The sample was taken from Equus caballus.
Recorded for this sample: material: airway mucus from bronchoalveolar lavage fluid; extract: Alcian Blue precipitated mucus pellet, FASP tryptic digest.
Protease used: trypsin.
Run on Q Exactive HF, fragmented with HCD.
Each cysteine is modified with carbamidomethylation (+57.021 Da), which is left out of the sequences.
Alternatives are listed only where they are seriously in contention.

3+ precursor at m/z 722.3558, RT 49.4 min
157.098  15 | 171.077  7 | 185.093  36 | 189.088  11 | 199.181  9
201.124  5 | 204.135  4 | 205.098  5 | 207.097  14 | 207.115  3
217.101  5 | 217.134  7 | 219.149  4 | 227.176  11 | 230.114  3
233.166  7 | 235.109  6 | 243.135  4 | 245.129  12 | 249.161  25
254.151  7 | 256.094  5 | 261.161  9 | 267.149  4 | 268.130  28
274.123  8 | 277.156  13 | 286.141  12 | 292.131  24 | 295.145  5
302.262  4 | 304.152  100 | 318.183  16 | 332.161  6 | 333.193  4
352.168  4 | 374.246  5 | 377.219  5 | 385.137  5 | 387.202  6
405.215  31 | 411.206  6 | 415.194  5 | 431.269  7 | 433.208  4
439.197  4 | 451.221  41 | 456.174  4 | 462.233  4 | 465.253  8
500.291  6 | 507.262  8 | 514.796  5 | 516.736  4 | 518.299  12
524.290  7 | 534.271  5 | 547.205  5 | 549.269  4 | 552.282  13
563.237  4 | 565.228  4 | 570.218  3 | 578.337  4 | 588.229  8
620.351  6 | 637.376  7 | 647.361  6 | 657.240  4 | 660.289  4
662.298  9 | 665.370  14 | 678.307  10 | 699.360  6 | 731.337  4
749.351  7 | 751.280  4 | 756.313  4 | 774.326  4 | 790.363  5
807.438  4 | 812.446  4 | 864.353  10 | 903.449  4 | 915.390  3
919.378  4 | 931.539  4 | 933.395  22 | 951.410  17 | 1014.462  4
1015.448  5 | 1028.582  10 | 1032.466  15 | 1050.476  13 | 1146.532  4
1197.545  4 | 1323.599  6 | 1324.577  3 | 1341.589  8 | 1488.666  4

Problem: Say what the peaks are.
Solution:
  207.10 y2 +ST
  304.15 y3 +P
  451.22 y4 +F
  277.16 b2 +IY
  405.22 b3 +Q
  462.23 b4 +G
  549.27 b5 +S
  678.31 b6 +E
  749.35 b7 +A
  951.41 b9 +DS
  1050.48 b10 +V
  1197.55 b11 +F
  1341.59 b13 +SG
  1488.67 b14 +F
  189.09 y2-H2O
  286.14 y3-H2O
  433.21 y4-H2O
  387.20 b3-H2O
  731.34 b7-H2O
  933.40 b9-H2O
  1032.47 b10-H2O
  1323.60 b13-H2O
  1324.58 b13-NH3
  249.16 a2
  377.22 a3
  157.10 internal PS-CO
  185.09 internal PS
  205.10 internal GF
  207.12 internal FS-CO
  217.13 internal FP-CO
  233.17 internal FL-CO
  235.11 internal FS
  245.13 internal FP
  261.16 internal FL
  292.13 internal YQ
  318.18 internal GFL
  332.16 internal FPS
  374.25 internal FLI
  431.27 internal GFLI
  439.20 internal FSGF

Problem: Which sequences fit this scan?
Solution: IYQGSEADSVFSGFLIFPST [99%]
Apparently also in the isolation window: LIIQGTTQTEFFFVIDQLQVEDDGK (4+, m/z 721.88): y2 204.14, b2 227.18, y6 662.30, y7 790.36, y8 903.45, y10 1146.53